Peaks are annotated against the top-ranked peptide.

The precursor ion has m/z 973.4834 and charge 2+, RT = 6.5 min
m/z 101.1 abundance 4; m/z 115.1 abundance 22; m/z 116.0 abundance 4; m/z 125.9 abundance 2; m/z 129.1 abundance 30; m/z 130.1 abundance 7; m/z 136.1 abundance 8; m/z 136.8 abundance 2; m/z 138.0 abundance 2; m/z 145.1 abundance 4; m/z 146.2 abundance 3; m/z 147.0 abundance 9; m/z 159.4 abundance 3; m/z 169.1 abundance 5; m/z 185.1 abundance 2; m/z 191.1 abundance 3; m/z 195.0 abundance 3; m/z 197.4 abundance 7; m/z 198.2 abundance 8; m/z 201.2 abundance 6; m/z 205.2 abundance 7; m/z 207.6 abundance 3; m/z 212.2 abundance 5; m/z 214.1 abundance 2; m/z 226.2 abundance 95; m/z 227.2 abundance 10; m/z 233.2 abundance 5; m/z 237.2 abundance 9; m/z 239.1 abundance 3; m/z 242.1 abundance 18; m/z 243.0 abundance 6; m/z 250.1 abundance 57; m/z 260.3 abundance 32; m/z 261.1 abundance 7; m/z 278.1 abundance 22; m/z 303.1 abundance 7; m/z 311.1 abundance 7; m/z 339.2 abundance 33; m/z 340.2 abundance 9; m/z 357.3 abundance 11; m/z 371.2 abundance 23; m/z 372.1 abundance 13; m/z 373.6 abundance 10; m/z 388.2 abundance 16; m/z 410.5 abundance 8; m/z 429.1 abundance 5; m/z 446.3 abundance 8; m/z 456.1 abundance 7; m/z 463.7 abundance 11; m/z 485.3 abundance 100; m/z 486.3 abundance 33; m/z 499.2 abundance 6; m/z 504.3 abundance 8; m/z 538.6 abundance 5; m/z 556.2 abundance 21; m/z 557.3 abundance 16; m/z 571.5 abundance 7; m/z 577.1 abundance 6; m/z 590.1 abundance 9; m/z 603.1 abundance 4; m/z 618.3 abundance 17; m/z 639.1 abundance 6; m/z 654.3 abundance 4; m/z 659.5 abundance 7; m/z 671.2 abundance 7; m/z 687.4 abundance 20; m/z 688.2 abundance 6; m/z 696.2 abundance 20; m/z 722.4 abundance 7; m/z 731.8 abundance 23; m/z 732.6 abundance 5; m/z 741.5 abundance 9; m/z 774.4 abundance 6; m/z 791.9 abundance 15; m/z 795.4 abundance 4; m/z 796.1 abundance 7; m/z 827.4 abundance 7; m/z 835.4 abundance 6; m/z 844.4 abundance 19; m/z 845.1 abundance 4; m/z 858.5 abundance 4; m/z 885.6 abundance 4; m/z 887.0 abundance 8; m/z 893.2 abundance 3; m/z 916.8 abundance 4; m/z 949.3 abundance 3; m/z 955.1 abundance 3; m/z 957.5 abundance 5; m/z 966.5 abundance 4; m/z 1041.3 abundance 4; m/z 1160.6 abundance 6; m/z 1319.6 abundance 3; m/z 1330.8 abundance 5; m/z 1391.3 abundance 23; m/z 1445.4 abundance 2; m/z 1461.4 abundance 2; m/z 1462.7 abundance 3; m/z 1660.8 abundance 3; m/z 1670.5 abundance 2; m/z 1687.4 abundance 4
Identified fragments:
ion	m/z
y1-H2O	129.1
imm. Y	136.1
y1	147.0
y2-H2O	242.1
a2	250.1
y2	260.3
b2	278.1
y3-NH3	371.2
y3	388.2
y4	485.3
y4 M+1	486.3
y5	556.2
b5	618.3
y6-NH3	654.3
y6	671.2
a6	687.4
b14 2+	731.8
y15 2+	791.9
b7-NH3	827.4
b7	844.4
a11	1160.6
Candidate sequences: {"NYSPRPESGTVSDAPQLK": 0.99}
Bond coverage: 10 of 17 | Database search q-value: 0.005

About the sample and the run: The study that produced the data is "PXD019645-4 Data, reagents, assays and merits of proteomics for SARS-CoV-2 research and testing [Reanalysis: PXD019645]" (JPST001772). Protein cleavage by trypsin. Instrument: Orbitrap Fusion Lumos. Fragment m/z values are accurate only to about 0.5.